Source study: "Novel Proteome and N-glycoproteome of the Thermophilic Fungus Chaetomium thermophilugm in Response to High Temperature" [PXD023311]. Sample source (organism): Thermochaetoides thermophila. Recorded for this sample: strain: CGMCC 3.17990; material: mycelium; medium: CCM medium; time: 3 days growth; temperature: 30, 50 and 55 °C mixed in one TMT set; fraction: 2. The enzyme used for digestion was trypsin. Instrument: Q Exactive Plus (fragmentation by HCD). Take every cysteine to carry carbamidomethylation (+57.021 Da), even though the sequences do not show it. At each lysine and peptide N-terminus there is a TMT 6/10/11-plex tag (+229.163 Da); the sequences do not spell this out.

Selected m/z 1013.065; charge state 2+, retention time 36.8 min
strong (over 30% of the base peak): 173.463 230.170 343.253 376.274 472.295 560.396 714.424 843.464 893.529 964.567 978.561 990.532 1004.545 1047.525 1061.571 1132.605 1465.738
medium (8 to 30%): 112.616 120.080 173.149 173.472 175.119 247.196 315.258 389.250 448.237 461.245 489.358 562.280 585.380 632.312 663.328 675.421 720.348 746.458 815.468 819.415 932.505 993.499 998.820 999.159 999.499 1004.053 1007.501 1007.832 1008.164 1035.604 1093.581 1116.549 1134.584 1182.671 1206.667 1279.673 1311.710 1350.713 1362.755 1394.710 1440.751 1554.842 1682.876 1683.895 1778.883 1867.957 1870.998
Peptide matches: {"IELEEFAAFAN(+0.98)ALK": "99%"}
Modified residues: deamidation on N11
Formula: C89[13C]8H151N17[15N]2O27
Theoretical neutral mass: 2024.1236 Da
Protein's organism: Chaetomium thermophilum
Order not fixed by the main ion series: none
Ions assigned: tag ion (230.170) | y3 (560.396) | b2 (472.295) | y1 (376.274) | b5 (843.464) | p-17^2 (1004.545) | b7 (1061.571) | b8 (1132.605) | b6 (990.532) | b11 (1465.738) | b4 (714.424) | b1 (343.253) | y6 (893.529) | y7 (964.567) | y8 (1035.604) | a1 (315.258) | b3 (585.380) | p-18^2 (1004.053) | y5 (746.458) | y2 (489.358) | b9 (1279.673) | y9 (1182.671) | y10 (1311.710) | y11 (1440.751) | y4 (675.421) | F immonium (120.080) | a5 (815.468) | b10 (1350.713) | y13 (1682.876)